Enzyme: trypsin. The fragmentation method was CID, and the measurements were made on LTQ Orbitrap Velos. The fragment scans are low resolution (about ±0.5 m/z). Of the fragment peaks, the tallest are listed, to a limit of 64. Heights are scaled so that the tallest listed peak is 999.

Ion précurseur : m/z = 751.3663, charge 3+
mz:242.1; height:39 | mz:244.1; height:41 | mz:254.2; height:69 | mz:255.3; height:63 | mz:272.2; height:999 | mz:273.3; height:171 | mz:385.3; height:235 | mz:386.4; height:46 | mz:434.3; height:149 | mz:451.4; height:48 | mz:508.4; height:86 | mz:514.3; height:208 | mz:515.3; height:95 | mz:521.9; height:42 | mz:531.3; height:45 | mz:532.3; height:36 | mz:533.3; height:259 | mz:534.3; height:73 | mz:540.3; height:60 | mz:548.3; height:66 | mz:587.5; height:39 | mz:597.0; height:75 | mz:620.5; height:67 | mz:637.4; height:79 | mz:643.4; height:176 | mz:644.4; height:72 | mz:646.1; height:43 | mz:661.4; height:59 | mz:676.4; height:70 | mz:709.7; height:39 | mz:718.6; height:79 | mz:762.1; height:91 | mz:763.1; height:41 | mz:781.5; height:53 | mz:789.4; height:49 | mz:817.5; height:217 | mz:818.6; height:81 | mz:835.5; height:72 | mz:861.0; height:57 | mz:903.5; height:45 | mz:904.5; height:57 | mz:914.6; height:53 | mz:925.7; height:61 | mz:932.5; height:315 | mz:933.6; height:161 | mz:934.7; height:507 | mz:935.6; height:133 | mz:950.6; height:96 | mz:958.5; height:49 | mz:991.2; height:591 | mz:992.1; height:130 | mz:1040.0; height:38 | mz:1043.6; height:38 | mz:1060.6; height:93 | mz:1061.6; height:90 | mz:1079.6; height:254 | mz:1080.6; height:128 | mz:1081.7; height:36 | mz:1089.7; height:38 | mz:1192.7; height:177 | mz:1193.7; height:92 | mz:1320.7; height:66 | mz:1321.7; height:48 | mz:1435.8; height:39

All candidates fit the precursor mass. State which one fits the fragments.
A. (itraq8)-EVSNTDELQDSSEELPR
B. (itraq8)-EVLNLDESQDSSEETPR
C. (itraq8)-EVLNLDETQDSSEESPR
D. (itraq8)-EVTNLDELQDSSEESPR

Best fit: A
Count the b and y ions that match: 18 for A, 5 for B, 4 for C and 3 for D.

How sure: confident, 99%
Fragment annotation: y2 = 272.2, b15^2 = 991.2, b14^2 = 934.7, y8 or b6-H2O = 932.5, b2 = 533.3, b7 = 1079.6, y3 = 385.3, y7 or b5-H2O = 817.5, y4 = 514.3, b8 = 1192.7, y5 = 643.4, b1 = 434.3, b7 M+1 = 1080.6, b6 = 950.6, y4 M+1 = 515.3, y9 = 1060.6, b8 M+1 = 1193.7, b11^2 = 762.1, b10^2 = 718.6, b8^2 = 597.0, b2 M+1 = 534.3, y5 M+1 = 644.4, b5 = 835.5, y2-H2O = 254.2, b3 = 620.5, b9 = 1320.7, b9 M+1 = 1321.7, y3 M+1 = 386.4, y9-H2O^2 = 521.9, b10 = 1435.8, y10^2 = 587.5